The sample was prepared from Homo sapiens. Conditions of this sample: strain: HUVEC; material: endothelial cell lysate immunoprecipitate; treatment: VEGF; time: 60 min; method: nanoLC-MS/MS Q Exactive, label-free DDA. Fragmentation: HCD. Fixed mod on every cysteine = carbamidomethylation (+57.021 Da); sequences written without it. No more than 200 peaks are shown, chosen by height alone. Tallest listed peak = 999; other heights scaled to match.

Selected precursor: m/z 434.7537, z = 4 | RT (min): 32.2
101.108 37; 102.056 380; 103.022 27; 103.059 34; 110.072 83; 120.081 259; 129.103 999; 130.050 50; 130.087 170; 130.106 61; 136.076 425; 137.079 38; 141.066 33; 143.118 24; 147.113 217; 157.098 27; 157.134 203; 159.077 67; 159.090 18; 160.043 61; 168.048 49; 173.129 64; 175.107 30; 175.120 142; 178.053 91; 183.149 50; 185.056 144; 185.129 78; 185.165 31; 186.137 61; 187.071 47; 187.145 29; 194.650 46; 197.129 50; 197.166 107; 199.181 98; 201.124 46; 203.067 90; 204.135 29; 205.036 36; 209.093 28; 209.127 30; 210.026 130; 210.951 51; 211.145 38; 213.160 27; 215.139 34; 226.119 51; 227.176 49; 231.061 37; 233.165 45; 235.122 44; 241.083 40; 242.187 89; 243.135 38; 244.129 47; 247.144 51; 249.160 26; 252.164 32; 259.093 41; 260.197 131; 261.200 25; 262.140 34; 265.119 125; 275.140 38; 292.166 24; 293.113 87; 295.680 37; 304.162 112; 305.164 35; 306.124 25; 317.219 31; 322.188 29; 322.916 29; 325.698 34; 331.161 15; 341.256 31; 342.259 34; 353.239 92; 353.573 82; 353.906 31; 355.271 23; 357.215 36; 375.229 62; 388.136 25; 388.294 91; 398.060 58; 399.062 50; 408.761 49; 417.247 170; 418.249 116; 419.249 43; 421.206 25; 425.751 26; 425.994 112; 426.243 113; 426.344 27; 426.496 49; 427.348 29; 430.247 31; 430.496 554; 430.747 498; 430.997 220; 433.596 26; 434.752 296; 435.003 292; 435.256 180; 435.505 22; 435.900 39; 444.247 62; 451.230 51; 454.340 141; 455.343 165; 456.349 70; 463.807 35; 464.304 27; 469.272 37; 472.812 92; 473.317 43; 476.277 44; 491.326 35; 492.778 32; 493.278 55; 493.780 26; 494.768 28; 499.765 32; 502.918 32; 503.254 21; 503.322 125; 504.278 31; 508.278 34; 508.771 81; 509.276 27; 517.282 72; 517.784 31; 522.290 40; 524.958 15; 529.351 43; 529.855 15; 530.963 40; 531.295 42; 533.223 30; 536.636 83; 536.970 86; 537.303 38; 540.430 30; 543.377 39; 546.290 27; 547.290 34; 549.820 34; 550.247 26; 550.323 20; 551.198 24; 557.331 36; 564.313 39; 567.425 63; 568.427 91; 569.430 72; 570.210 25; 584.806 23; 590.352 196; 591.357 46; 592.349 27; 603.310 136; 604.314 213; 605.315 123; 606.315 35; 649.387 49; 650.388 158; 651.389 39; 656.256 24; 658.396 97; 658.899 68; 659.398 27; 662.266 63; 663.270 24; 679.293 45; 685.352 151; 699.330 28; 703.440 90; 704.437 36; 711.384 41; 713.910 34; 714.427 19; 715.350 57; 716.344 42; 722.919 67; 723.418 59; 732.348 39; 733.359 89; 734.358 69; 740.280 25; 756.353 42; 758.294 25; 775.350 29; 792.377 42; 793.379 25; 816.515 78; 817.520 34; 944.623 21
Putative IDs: {"KYEEEIKLLSDKLK": 0.99}
Precursor mass error: +5.1 ppm; Explained intensity: 51%; Protein match: Tropomyosin alpha-4 chain (TPM4, P67936); Order not shown by the fragments: none
Assigned peaks: 101.108 [a1] | 102.056 [imm E] | 103.059 [imm E isotope] | 129.103 [y1-H2O] | 130.087 [y1-NH3] | 130.106 [y1-H2O isotope] | 136.076 [imm Y] | 137.079 [imm Y isotope] | 147.113 [y1] | 186.137 [y3-NH3++] | 194.650 [y3++] | 242.187 [y2-H2O] | 252.164 [y4++] | 260.197 [y2] | 261.200 [y2 isotope] | 275.140 [b2-NH3] | 292.166 [b2] | 295.680 [y5++] | 331.161 [internal SDK] | 353.239 [y9+++] | 353.573 [y9+++ isotope] | 353.906 [y9+++ 2nd isotope] | 355.271 [internal IKL] | 357.215 [internal DKL] | 388.136 [internal EEE] | 388.294 [y3] | 408.761 [y7++] | 421.206 [b3] | 430.247 [precursor-H2O++++] | 430.496 [precursor-NH3++++] | 430.747 [precursor-NH3++++ isotope] | 430.997 [precursor-NH3++++ 2nd isotope] | 434.752 [precursor++++] | 435.003 [precursor++++ isotope] | 435.256 [precursor++++ 2nd isotope] | 435.505 [precursor++++ 3rd isotope] | 444.247 [internal LSDK] | 463.807 [y8-H2O++] | 472.812 [y8++] | 473.317 [y8++ isotope] | 503.322 [y4] | 508.278 [b8-H2O++] | 508.771 [b8-NH3++] | 509.276 [b8-NH3++ isotope] | 517.282 [b8++] | 517.784 [b8++ isotope] | 529.351 [y9++] | 529.855 [y9++ isotope] | 533.223 [b4-NH3] | 536.636 [y13+++] | 536.970 [y13+++ isotope] | 537.303 [y13+++ 2nd isotope] | 550.247 [b4] | 551.198 [internal YEEE] | 590.352 [y5] | 591.357 [y5 isotope] | 649.387 [y11-H2O++] | 658.396 [y11++] | 658.899 [y11++ isotope] | 659.398 [y11++ 2nd isotope] | 662.266 [b5-NH3] | 663.270 [b5-NH3 isotope] | 679.293 [b5] | 703.440 [y6] | 704.437 [y6 isotope] | 713.910 [y12-H2O++] | 722.919 [y12++] | 723.418 [y12++ isotope] | 775.350 [b6-NH3] | 792.377 [b6] | 793.379 [b6 isotope] | 816.515 [y7] | 817.520 [y7 isotope] | 944.623 [y8]